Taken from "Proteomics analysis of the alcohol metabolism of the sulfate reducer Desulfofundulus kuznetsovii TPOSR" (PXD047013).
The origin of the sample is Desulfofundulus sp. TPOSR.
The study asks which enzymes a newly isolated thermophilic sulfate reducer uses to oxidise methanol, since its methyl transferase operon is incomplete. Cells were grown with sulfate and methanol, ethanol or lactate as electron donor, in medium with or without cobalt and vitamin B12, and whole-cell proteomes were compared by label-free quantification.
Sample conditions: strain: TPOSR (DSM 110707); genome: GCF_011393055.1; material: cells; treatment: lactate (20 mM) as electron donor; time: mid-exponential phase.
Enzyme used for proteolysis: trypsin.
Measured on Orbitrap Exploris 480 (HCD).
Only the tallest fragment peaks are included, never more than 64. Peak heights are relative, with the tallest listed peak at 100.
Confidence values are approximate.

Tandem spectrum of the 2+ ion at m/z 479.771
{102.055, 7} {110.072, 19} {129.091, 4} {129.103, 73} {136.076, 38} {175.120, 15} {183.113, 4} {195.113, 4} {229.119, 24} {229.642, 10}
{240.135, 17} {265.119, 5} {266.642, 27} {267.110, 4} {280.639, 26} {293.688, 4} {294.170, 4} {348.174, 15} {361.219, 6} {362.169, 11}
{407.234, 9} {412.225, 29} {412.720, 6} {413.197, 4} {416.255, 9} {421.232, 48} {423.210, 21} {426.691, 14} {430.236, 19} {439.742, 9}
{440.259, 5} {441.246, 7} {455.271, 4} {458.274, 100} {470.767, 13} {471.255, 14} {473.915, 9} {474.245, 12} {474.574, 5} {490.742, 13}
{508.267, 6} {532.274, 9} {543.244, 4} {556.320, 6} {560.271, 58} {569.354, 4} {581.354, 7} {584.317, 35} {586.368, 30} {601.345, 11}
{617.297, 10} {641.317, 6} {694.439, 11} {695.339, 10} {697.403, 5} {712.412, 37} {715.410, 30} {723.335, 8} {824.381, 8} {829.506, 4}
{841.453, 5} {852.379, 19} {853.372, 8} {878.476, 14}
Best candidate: VRQAEKEV (99%)
Modifications: none; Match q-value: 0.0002; From protein: Heterodisulfide reductase subunit C (SAMN02745219_00922, A0A1M6DI86); Neutral mass: 957.527 Da
Labelled peaks: 102.06 imm(E); 229.12 y2-H2O; 412.23 b7-H2O++; 412.72 b7-NH3++; 421.23 b7++; 430.24 y7++; 455.27 b4; 470.77 parent-H2O++; 471.26 parent-NH3++; 556.32 a5; 584.32 b5; 712.41 b6; 841.45 b7
Apparently also in the isolation window: RHEHYEKPSVR/3 at m/z 479.92, with 175.12 y1; 294.17 b2; 361.22 y3; 423.21 b3; 458.27 y4; 560.27 b4; 586.37 y5; 715.41 y6; 723.34 b5; 852.38 b6; 878.48 y7